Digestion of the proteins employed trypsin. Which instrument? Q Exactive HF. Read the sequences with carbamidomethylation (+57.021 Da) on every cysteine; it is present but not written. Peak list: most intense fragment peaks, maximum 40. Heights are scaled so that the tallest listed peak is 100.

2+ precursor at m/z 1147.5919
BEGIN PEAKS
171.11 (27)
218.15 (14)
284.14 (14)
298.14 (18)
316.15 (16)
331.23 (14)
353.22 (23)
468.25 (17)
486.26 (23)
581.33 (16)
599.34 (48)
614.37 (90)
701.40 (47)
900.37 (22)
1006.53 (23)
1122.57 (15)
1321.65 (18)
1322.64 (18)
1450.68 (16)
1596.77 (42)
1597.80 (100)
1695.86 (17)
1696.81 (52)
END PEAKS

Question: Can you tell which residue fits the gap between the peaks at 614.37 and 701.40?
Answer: Delta = 87.03; match: serine (S) (residue mass 87.03).

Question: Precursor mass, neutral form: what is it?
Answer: 2293.169 Da, found by subtracting 1.00728 from the m/z and multiplying the difference by 2.

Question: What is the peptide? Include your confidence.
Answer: AVLDSLVFQEADGTFSPWLAK
Reliability: almost certain
Next best: none in contention

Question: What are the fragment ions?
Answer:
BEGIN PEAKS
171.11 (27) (b(2))
218.15 (14) (y(2))
284.14 (14) (int. PW)
298.14 (18) (int. LDS-H2O)
316.15 (16) (int. LDS)
331.23 (14) (y(3))
353.22 (23) (n/a)
468.25 (17) (b(5)-H2O)
486.26 (23) (b(5))
581.33 (16) (b(6)-H2O)
599.34 (48) (b(6))
614.37 (90) (y(5))
701.40 (47) (y(6))
900.37 (22) (n/a)
1006.53 (23) (y(9))
1122.57 (15) (n/a)
1321.65 (18) (y(12))
1322.64 (18) (y(12) iso1)
1450.68 (16) (n/a)
1596.77 (42) (y(14))
1597.80 (100) (n/a)
1695.86 (17) (y(15))
1696.81 (52) (n/a)
END PEAKS

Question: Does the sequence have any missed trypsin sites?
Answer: There are none.

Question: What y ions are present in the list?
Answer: y2, y3, y5, y6, y9, y12, y14 and y15.